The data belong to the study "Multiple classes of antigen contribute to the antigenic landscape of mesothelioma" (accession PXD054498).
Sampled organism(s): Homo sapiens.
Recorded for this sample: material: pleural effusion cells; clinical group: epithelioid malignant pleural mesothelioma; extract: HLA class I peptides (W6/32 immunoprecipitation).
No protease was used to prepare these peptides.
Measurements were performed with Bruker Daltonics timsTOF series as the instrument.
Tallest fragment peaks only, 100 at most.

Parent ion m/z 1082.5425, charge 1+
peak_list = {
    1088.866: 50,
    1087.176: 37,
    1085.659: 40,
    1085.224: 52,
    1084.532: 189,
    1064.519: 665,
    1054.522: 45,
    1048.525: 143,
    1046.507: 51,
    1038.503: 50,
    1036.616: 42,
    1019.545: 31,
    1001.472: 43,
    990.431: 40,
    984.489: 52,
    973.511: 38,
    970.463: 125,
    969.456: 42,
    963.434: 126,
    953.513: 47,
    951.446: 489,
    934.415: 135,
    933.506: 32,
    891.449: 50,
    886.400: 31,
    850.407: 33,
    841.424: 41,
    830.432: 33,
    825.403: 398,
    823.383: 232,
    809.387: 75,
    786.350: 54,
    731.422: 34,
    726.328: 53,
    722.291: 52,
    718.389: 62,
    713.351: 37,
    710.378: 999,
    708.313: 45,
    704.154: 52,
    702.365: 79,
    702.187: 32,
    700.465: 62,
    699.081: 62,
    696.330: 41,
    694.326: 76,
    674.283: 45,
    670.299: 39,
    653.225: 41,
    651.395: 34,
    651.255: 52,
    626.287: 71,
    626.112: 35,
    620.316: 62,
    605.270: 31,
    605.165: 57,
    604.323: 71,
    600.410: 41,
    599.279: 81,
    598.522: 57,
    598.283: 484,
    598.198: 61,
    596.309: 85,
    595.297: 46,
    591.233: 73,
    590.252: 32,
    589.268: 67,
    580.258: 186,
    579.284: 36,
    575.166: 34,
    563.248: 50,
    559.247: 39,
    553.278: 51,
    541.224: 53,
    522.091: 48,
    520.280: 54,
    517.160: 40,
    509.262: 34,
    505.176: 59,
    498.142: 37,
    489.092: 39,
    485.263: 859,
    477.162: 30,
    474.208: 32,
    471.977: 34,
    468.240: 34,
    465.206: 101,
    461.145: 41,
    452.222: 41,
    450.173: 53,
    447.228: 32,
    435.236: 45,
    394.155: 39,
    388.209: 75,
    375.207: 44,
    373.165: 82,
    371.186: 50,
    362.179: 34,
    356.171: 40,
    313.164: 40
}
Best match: EKDPQPQQL (0.99)
Modified residues: none
Chemical formula: C46H75N13O17
Monoisotopic mass: 1081.5404 Da
Precursor mass error: -4.8 ppm
Protein: PML-RARA-regulated adapter molecule 1 (PRAM1, Q96QH2)
Location: 547-555
Organism: Homo sapiens
Precursor neutral mass: 1081.535 Da
Order not shown by the fragments: P4-Q5
Marked peaks: y_3 (388.209) | y_4 (485.263) | y_6 (710.378) | y_7 (825.403) | y_8 (953.513) | b_3 (373.165) | b_5 (598.283) | b_7 (823.383) | b_8 (951.446) | y_4-NH3 (468.240) | y_5-NH3 (596.309) | b_4-H2O (452.222) | b_5-H2O (580.258) | b_8-NH3 (934.415) | parent-H2O (1064.519) | int PQPQQ (579.284) | b_5 isotope (599.279)